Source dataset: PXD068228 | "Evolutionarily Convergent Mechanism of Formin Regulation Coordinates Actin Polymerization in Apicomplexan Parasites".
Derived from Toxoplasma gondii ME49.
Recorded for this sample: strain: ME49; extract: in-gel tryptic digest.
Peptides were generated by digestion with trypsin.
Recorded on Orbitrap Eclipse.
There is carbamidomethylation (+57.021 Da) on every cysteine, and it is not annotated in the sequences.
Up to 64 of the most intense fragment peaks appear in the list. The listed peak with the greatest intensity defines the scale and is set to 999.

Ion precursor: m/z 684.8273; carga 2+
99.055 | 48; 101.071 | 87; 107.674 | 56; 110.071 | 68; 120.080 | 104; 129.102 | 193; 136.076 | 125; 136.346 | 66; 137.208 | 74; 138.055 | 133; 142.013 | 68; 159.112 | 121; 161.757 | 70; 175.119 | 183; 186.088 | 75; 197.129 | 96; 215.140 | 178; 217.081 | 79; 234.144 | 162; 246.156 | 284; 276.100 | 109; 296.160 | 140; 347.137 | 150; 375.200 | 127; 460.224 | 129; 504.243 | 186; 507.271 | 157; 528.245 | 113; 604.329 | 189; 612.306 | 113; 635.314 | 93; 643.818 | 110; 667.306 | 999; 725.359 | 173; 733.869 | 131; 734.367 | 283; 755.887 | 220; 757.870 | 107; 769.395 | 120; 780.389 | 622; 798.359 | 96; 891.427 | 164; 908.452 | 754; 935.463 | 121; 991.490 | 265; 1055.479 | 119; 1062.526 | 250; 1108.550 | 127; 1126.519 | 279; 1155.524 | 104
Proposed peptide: ELAM[+15.9949]QIYEEAR (99%)
Elemental formula: C58H93N15O21S
Error: +0.7 ppm
Explained intensity: 60%
Cleavages seen: 9 of 10
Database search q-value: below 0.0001
Source protein: RNA helicase (DDX3X, A0A125YSI7)
Protein's organism: Toxoplasma gondii
Precursor neutral mass: 1367.640 Da
Stretches of unproven order: E1-L2
Fragment annotation:
mz,ion
175.119,y1
246.156,y2
375.200,y3
504.243,y4
667.306,y5
780.389,y6
908.452,y7
1055.479,y8
528.245,y8^2+
1126.519,y9
891.427,y7-NH3
991.490,y8-CH4SO
1062.526,y9-CH4SO
296.160,b3-H2O
215.140,a2
276.100,int. M[+15.9949]Q
347.137,int. AM[+15.9949]Q
460.224,int. LAM[+15.9949]Q
101.071,immonium Q
136.076,immonium Y